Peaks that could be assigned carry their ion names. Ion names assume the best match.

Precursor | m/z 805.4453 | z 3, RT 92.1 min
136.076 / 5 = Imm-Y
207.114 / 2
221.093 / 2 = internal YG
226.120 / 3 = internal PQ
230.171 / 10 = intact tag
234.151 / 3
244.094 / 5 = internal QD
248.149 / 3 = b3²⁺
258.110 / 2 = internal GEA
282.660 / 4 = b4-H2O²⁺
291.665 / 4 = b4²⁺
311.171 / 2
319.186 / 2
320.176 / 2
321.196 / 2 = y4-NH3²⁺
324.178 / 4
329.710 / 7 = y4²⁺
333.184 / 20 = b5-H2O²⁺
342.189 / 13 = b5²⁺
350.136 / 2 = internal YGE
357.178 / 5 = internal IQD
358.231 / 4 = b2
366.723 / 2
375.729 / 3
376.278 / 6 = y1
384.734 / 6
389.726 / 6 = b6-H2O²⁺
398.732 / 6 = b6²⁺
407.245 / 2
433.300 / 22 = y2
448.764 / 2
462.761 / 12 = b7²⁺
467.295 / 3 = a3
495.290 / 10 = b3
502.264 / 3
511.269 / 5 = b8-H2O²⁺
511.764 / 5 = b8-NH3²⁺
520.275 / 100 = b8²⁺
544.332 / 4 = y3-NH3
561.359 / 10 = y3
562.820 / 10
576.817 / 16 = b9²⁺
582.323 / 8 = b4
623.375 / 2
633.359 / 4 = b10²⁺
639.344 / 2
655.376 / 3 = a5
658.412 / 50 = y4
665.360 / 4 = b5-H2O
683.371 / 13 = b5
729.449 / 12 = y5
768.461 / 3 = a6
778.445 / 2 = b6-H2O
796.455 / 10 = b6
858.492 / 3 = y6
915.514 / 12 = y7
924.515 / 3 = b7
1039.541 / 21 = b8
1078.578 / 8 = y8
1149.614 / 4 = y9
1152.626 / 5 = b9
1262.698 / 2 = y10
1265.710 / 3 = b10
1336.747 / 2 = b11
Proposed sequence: (tmt)-AGHSTIQDILAYGEAPQGK(tmt)
Probability: 99%
Mods: a TMT 6/10/11-plex tag on the N-terminus and a TMT 6/10/11-plex tag on K19
Chemical formula: C101[13C]8H174N26[15N]2O33
Error: +5.5 ppm
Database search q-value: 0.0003
Source protein: Altronate dehydratase (Dhaf_3275, B8G2E3)
Organism: Desulfitobacterium hafniense

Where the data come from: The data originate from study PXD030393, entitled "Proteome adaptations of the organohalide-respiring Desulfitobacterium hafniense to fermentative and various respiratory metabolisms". Sample: Desulfitobacterium hafniense DCB-2. Sample conditions: strain: DCB-2; material: cells; extract: OFF-Gel peptide fraction; fraction: 05. The proteins had been digested by trypsin. MS/MS on Orbitrap Fusion Lumos, fragmentation by HCD.